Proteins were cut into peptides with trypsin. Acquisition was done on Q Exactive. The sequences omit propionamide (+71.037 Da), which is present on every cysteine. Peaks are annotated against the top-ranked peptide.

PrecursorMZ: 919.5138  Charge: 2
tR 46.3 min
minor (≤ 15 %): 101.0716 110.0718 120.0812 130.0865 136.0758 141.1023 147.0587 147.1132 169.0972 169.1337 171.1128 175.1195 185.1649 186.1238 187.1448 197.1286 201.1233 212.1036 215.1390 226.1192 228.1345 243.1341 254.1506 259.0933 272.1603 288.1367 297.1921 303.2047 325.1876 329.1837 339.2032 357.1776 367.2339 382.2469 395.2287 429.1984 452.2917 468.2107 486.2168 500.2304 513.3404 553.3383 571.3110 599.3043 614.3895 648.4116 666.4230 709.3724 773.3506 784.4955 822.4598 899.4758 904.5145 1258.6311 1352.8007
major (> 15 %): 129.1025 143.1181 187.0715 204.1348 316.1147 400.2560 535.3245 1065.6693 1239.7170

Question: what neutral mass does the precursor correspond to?
Mass (neutral) 1837.013 Da, computed as (m/z − 1.00728) × 2.

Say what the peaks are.
147.1132 = y1; 204.1348 = y2; 303.2047 = y3; 400.2560 = y4; 513.3404 = y5; 614.3895 = y6; 784.4955 = y8; 1065.6693 = y11; 1239.7170 = y12; 1352.8007 = y13; 171.1128 = b2; 228.1345 = b3; 357.1776 = b4; 486.2168 = b5; 599.3043 = b6; 773.3506 = b7; 129.1025 = y1-H2O; 130.0865 = y1-NH3; 186.1238 = y2-H2O; 382.2469 = y4-H2O; 468.2107 = b5-H2O; 143.1181 = a2; 329.1837 = a4; 571.3110 = a6; 141.1023 = int. PA-CO; 169.0972 = int. PA; 169.1337 = int. PV-CO; 187.0715 = int. GE; 187.1448 = int. IT-CO; 197.1286 = int. PV; 215.1390 = int. IT; 243.1341 = int. EL; 254.1506 = int. PVG; 259.0933 = int. EE; 272.1603 = int. GIT; 288.1367 = int. LC; 316.1147 = int. GEE; 339.2032 = int. PALG; 367.2339 = int. IPVG; 429.1984 = int. GEEL; 553.3383 = int. PALGIT

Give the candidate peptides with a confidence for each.
AVGEELCPALGITIPVGK
P(correct): 99%
Other possibilities: -

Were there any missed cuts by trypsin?
None.

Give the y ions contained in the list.
y1, y2, y3, y4, y5, y6, y8, y11, y12 and y13.

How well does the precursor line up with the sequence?
Error in ppm: +6.0 (calculated m/z 919.5082).